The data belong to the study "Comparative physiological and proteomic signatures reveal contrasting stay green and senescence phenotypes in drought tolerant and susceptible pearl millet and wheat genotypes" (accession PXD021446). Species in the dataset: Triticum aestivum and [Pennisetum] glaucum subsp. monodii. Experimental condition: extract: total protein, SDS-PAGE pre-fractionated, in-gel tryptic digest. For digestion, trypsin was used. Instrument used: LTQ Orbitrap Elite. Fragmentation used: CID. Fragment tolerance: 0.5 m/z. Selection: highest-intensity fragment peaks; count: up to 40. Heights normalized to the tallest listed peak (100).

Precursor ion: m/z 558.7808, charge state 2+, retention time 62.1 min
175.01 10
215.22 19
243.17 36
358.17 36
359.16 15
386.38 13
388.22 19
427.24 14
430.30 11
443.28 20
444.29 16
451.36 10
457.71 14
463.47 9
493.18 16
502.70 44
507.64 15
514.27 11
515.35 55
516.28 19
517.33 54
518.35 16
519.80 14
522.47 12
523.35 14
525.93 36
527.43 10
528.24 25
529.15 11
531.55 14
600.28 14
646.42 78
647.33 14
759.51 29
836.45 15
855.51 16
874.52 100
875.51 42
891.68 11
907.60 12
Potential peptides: {"LEDLEENVR": 0.99}
Formula: C46H77N13O19
Monoisotopic mass: 1115.5459 Da
Error: +1.1 ppm
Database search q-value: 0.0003
Observed mass: 1115.547 Da
Order taken from the database: N7-R9
Fragment matches: 388.22 y3, 517.33 y4, 646.42 y5, 759.51 y6, 874.52 y7, 502.70 y8 2+, 243.17 b2, 358.17 b3, 600.28 b5, 215.22 a2, 443.28 a4, 518.35 y4 iso1, 647.33 y5 iso1, 875.51 y7 iso1